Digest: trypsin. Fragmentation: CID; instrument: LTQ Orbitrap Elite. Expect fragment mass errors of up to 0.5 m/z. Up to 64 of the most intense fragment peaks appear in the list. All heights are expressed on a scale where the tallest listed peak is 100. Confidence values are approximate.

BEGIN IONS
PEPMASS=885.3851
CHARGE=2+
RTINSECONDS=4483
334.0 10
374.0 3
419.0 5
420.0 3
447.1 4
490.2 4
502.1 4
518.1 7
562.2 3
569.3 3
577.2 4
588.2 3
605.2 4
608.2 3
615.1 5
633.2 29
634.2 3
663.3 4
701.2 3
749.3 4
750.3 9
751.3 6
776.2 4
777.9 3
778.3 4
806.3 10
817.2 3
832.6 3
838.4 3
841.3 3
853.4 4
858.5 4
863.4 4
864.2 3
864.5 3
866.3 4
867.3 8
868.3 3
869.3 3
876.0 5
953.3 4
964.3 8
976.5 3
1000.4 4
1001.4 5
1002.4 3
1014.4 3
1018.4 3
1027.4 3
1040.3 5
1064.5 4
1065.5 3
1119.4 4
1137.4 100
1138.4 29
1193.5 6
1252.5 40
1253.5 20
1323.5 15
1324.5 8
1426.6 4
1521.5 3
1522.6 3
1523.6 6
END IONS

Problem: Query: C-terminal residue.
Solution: Histidine, i.e. H.

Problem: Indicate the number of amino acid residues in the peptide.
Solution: 15 amino acid residues.

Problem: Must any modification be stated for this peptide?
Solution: Modifications to report: none.

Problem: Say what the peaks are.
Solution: b3 = 334.0 | b4 = 447.1 | a5 = 490.2 | b5 = 518.1 | y9++ = 569.3 | y4 = 577.2 | a6 = 605.2 | b6-H2O = 615.1 | b6 = 633.2 | b6 isotope = 634.2 | y6 = 806.3 | b8 = 817.2 | y7 = 953.3 | b9 = 964.3 | y8 = 1040.3 | y9-H2O = 1119.4 | y9 = 1137.4 | y9 isotope = 1138.4 | b11 = 1193.5 | y10 = 1252.5 | y10 isotope = 1253.5 | y11 = 1323.5 | y11 isotope = 1324.5

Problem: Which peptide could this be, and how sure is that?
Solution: FADLADPSFTQYEEH
Probability: 99%

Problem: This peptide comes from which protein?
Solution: Replicative DNA helicase (GGE16_001281, A0AAE2MH74, Rhizobium leguminosarum), residues 486 to 500 (shared; other genes: 17).

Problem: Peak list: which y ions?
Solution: y4, y6, y7, y8, y9, y10 and y11.